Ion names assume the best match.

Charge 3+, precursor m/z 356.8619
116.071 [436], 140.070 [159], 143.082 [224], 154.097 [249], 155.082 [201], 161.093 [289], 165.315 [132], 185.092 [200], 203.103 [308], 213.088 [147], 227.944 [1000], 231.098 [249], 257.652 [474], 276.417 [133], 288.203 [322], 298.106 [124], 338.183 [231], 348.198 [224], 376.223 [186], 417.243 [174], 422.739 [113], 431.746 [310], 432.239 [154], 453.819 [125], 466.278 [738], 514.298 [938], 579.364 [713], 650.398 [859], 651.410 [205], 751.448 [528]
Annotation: 650.40 = y5 | 466.28 = y3 | 579.36 = y4 | 751.45 = y6 | 431.75 = y7-H2O 2+ | 161.09 = a2 | 376.22 = y6 2+ | 432.24 = y7-NH3 2+
Call: STETALYRK (near certain, 99%)
Modifications: none
Formula: C46H77N13O16
Calculated monoisotopic mass: 1067.5611 Da
Matched intensity: 37%
Bond coverage: 4 of 8
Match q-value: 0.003
Observed mass: 1067.564 Da
Order taken from the database: S1-E3, Y7-K9

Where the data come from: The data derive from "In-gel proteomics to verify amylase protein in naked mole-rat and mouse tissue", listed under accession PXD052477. The study covers Mus musculus and Heterocephalus glaber. Experimental condition: extract: in-gel tryptic digest. Digestion was done with trypsin. Measured on Orbitrap Exploris 480 (HCD).